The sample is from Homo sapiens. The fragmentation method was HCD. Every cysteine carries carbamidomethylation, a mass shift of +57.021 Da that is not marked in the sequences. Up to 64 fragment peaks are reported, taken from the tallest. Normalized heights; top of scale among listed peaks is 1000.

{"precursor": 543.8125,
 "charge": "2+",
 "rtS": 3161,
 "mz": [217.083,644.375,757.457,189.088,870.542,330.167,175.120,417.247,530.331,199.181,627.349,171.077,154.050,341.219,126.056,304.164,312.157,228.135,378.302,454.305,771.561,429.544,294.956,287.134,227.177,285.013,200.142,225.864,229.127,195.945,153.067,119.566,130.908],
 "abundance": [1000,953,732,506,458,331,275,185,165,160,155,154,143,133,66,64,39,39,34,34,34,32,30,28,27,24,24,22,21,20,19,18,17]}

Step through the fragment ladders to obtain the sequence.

Precursor (2+) at m/z 543.8125: neutral mass 1085.610 Da.

In the y series, reading runs from the C-terminus and begins at water plus a proton (19.018):
y1 175.120: +156.102 = R
y2 304.164: +129.044 = E
y3 417.247: +113.083 = L/I
y4 530.331: +113.084 = L/I
y5 644.375: +114.044 = N
y6 757.457: +113.082 = L/I
y7 870.542: +113.085 = L/I
Remainder from the last y ion to MH+: 216.08 = a gap that could be D + T, or E + S

From a start of one proton (1.007), the b ions read from the N-terminal end:
b2 217.083: +216.076 = a gap that could be D + T, or E + S
b3 330.167: +113.084 = L/I

The steps fix <gap 216.076>LLNLLER, where a mass stands for residues that they leave open. Read L as L or I.

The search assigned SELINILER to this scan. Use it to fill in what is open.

216.076 = SE (calculated 216.075)
Whole peptide: calculated 1085.608 Da, measured 1085.610.

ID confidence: secure
Fragment assignments:
175.120,y1
304.164,y2
417.247,y3
530.331,y4
644.375,y5
757.457,y6
870.542,y7
217.083,b2
330.167,b3
287.134,y2-NH3
627.349,y5-NH3
312.157,b3-H2O
189.088,a2
199.181,internal LI-CO
200.142,internal IN-CO
227.177,internal LI
228.135,internal IN
341.219,internal LIN
454.305,internal LINI